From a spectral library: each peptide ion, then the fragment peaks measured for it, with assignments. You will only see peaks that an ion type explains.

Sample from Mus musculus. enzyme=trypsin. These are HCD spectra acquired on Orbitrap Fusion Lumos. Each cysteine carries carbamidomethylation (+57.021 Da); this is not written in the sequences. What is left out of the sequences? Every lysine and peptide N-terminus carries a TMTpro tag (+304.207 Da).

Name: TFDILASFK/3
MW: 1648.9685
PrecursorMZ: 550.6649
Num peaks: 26
120.081 22 Imm-F
157.133 3 internal LA-CO
159.076 2 internal AS
185.128 3 internal LA
207.113 9 internal SF-CO
217.098 2 internal SF-H2O
235.108 2 internal SF
263.102 2 internal FD
299.698 4 y2^2
305.215 6 cleaved tag
406.262 7 b1
451.321 55 y1
553.333 5 b2
598.390 22 y2
650.350 2 b3-H2O
667.414 2 y3-H2O
668.359 100 b3
685.422 29 y3
738.448 5 y4-H2O
753.447 5 a4
756.460 13 y4
781.443 75 b4
869.545 2 y5
894.526 10 b5
965.564 2 b6
1034.592 4 b7-H2O
Assignment confidence: 99%

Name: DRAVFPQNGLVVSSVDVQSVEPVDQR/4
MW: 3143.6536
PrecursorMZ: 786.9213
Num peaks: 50
101.071 4 Imm-Q
159.113 8 internal VS-CO
175.071 5 internal SS
175.119 8 y1
187.108 17 internal VS
215.103 7 internal VD
228.134 4 internal VQ
286.151 5 y2-NH3
302.135 8 internal SVD
303.178 72 y2
307.666 5 y5^2
389.167 12 internal SSVD
418.204 8 y3
559.817 6 b7^2
597.298 5 y5-NH3
614.326 66 y5
616.840 5 b8^2
645.350 40 b9^2
701.892 87 b10^2
702.394 88 b10^2 iso1
725.359 6 y6-H2O
742.913 4 b11-NH3^2
743.366 33 y6
746.448 4 b4
751.426 91 b11^2
751.928 100 b11^2 iso1
800.961 32 b12^2
801.462 53 b12^2 iso1
835.472 9 b13-H2O^2
835.973 14 b13-H2O^2 iso1
842.438 22 y7
844.478 11 b13^2
844.977 17 b13^2 iso1
878.988 21 b14-H2O^2
879.489 30 b14-H2O^2 iso1
887.993 4 b14^2
888.494 8 b14^2 iso1
893.518 11 b5
928.524 4 b15-H2O^2
929.023 7 b15-H2O^2 iso1
929.466 41 y8
995.041 31 b16^2
995.542 64 b16^2 iso1
1039.515 5 y9-H2O
1040.508 10 y9-NH3
1044.573 4 b17^2
1045.075 6 b17^2 iso1
1057.527 18 y9
1156.593 5 y10
1271.620 7 y11
Assignment confidence: 99%

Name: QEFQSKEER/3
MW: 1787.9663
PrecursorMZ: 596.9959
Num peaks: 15
120.081 22 Imm-F
158.093 14 y1-NH3
175.119 99 y1
304.162 100 y2
305.215 25 cleaved tag
433.274 32 b1
562.315 68 b2
590.993 13 prec-H2O^3
614.338 25 y7^2
709.383 24 b3
743.416 50 b7^2
807.931 17 b8^2
837.446 20 b4
952.537 15 y5
1356.708 20 y8
Assignment confidence: 99%

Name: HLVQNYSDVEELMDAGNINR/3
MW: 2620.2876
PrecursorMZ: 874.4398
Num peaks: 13
136.076 46 Imm-Y
175.119 69 y1
391.746 69 b4^2
442.276 59 b1
448.765 40 b5^2
530.300 56 b6^2
555.358 93 b2
622.822 42 b8-NH3^2
631.328 99 b8^2
644.349 100 y6
654.429 61 b3
759.375 57 y7
890.416 91 y8
Assignment confidence: 99%